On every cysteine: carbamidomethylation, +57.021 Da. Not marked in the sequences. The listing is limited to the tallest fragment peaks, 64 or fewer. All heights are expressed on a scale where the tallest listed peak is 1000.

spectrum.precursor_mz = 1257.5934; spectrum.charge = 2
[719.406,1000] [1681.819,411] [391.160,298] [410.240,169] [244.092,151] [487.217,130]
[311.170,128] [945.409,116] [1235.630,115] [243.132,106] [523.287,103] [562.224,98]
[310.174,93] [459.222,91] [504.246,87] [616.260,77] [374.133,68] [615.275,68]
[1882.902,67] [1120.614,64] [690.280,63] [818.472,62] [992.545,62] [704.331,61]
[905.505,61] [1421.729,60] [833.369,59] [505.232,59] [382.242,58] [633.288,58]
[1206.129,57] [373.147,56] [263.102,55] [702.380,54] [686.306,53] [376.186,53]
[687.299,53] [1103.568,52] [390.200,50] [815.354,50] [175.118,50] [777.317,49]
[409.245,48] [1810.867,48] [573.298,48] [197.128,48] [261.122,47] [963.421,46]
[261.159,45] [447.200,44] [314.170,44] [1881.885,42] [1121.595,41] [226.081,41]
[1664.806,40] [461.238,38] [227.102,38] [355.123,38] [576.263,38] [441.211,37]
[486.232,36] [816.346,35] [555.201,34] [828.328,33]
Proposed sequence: QDFLEAEPYWDQSSVPVNVYK
Confidence: 99%
Calculated monoisotopic mass: 2513.1751 Da
Precursor error: -1.1 ppm
Share of listed intensity explained: 85%
Peaks accounted for: 197.128 is int VP, 226.081 is b2-H2O+, 227.102 is int EP, 243.132 is int LE, 244.092 is b2+, 261.122 is int PY, 261.159 is int FL, 263.102 is int DF, 310.174 is y2+, 311.170 is int PVN, 314.170 is int LEA, 373.147 is b3-H2O+, 374.133 is b3-NH3+, 376.186 is int DFL, 390.200 is int FLE, 391.160 is b3+, 409.245 is y3+, 410.240 is int VPVN, 447.200 is int PYW, 461.238 is int FLEA, 486.232 is b4-H2O+, 487.217 is b4-NH3+, 504.246 is b4+, 505.232 is int DFLE, 523.287 is y4+, 615.275 is b5-H2O+, 616.260 is b5-NH3+, 633.288 is b5+, 686.306 is b6-H2O+, 687.299 is b6-NH3+, 702.380 is y6-NH3+, 704.331 is b6+, 719.406 is y6+, 777.317 is int PYWDQS, 815.354 is b7-H2O+, 816.346 is b7-NH3+, 818.472 is y7+, 833.369 is b7+, 905.505 is y8+, 992.545 is y9+, 1103.568 is y10-NH3+, 1120.614 is y10+, 1235.630 is y11+, 1421.729 is y12+, 1664.806 is y14-NH3+, 1681.819 is y14+, 1810.867 is y15+, 1881.885 is y16+, 1882.902 is y16+ isotope

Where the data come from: The sample was sourced from Phaeodactylum tricornutum. Sample details: material: cells. Peptides were produced with trypsin as the protease. These spectra were measured on Q Exactive Plus.